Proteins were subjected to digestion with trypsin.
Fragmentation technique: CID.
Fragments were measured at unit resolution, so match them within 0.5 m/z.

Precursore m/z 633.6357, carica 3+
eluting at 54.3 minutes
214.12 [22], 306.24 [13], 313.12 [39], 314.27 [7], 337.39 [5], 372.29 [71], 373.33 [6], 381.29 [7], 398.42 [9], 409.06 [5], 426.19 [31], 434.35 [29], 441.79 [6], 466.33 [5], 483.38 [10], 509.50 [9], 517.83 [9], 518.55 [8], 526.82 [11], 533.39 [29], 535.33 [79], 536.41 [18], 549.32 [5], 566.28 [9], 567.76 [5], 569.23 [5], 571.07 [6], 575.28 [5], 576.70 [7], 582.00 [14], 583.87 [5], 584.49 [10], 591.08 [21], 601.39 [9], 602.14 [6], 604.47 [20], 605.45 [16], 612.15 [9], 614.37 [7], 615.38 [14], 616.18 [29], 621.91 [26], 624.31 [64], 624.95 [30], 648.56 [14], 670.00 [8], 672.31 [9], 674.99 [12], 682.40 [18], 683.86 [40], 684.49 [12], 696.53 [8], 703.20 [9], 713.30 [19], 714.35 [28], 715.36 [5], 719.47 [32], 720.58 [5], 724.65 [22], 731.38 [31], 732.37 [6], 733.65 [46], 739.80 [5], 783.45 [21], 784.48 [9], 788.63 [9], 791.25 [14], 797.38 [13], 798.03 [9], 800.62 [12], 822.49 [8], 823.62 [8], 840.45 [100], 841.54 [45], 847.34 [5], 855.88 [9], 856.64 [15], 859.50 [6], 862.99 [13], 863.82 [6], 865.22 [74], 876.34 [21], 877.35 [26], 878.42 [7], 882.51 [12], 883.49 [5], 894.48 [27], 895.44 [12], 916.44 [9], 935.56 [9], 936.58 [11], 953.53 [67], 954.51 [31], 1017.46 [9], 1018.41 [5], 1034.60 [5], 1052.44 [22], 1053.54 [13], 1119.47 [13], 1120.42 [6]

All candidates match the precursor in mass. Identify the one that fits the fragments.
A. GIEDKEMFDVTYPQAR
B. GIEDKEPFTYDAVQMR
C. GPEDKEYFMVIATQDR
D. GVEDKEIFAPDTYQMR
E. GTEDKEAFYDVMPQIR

B fits best.

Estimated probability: 99%
Interpreted peaks:
ion	m/z
y2	306.24
y3	434.35
y7(2+)	441.79
b9(2+)	509.50
y4	533.39
b10(2+)	591.08
y5	604.47
y10(2+)	614.37
b11(2+)	648.56
b6	672.31
b12(2+)	683.86
y6	719.47
y6+i	720.58
b13(2+)	733.65
b14-H2O(2+)	788.63
b14(2+)	797.38
y13(2+)	800.62
b15(2+)	862.99
y14(2+)	865.22
y7	882.51
y7+i	883.49
b8	916.44
b9	1017.46
b9+i	1018.41